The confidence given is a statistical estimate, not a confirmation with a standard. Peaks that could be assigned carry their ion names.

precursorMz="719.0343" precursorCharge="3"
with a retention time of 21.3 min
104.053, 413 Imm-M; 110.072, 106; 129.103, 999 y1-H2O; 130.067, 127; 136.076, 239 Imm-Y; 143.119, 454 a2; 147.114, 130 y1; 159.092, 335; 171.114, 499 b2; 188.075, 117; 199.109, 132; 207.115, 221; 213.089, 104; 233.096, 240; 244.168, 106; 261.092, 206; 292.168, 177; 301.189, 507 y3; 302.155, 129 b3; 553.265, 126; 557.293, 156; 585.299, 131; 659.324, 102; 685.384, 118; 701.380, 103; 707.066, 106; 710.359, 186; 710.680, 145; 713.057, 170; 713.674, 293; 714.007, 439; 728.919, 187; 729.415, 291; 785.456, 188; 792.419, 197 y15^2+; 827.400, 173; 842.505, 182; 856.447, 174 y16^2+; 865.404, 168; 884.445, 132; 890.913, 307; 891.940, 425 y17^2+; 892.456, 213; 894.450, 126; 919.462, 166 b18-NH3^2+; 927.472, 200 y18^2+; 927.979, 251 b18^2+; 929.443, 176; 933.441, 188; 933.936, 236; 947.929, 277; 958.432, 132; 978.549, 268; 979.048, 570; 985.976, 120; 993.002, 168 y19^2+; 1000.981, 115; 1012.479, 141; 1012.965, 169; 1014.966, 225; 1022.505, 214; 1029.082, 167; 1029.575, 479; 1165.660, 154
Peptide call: AVMAAQGSVLTNKYAEGYPGK
Confidence in the match: 0.90
Mods: none | Theoretical neutral mass: 2154.0779 Da | Precursor error: +1.5 ppm | Matched intensity: 34% | Cleavages seen: 7 of 20 | Organism: Acididesulfobacillus acetoxydans | Neutral mass: 2154.081 Da

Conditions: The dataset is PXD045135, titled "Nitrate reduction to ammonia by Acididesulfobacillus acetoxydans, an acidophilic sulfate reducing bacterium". Sample organism: Acididesulfobacillus acetoxydans. Proteolysis was carried out with trypsin. These are HCD spectra acquired on Orbitrap Exploris 480.